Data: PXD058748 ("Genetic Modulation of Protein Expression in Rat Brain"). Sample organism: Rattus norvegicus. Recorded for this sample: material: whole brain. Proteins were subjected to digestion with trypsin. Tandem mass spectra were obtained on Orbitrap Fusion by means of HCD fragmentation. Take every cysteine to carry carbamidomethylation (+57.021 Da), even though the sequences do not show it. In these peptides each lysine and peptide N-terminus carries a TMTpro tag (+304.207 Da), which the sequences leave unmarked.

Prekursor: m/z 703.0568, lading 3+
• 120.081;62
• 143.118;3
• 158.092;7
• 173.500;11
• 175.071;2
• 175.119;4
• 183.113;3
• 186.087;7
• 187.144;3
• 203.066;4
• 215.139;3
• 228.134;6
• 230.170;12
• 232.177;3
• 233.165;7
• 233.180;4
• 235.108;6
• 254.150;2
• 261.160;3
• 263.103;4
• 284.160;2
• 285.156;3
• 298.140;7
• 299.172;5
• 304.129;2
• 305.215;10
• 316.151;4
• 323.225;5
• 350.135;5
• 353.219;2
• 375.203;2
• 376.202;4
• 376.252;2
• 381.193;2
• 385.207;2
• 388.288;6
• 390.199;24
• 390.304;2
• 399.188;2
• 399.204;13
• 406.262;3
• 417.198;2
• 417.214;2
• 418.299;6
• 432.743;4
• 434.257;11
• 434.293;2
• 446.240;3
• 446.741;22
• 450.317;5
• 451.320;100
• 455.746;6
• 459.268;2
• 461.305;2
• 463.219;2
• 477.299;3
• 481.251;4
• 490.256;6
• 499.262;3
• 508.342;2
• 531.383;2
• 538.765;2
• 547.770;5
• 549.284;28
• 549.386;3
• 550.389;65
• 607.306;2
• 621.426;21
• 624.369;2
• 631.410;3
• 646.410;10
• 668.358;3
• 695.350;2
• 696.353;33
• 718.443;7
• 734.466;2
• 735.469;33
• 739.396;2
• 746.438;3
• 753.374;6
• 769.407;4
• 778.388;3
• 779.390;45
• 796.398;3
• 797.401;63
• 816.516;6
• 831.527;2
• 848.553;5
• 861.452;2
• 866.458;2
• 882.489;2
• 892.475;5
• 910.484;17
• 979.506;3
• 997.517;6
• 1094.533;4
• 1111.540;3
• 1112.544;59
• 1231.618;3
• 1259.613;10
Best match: EDFTLSDFINAVK, 99%
Mods: only the fixed ones; Molecular formula: C84[13C]14H153N17[15N]4O29; Precursor error: -0.4 ppm; Share of listed intensity explained: 74%; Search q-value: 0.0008; Order not shown by the fragments: none
Ion assignments:
imm(F): 120.081
int NA-CO: 158.092
int SD-CO: 175.071
int NA: 186.087
int TL-CO: 187.144
int SD: 203.066
int TL: 215.139
int IN: 228.134
int FI-CO: 233.165
int DF-CO: 235.108
int FI: 261.160
int DF: 263.103
int NAV: 285.156
int LSD-H2O: 298.140
int INA: 299.172
cleaved tag: 305.215
int LSD: 316.151
int SDF: 350.135
int FIN: 375.203
a(1): 406.262
int TLSD: 417.198
b(1): 434.257
y(1)-NH3: 434.293
int FINA: 446.240
y(1): 451.320
int LSDF: 463.219
b(2): 549.284
y(2): 550.389
y(3): 621.426
a(3): 668.358
b(3): 696.353
y(4)-NH3: 718.443
y(4): 735.469
a(4): 769.407
b(4)-H2O: 779.390
b(4): 797.401
y(5)-NH3: 831.527
y(5): 848.553
a(5): 882.489
b(5)-H2O: 892.475
b(5): 910.484
b(6)-H2O: 979.506
b(6): 997.517
b(7)-H2O: 1094.533
b(7): 1112.544
a(8): 1231.618
b(8): 1259.613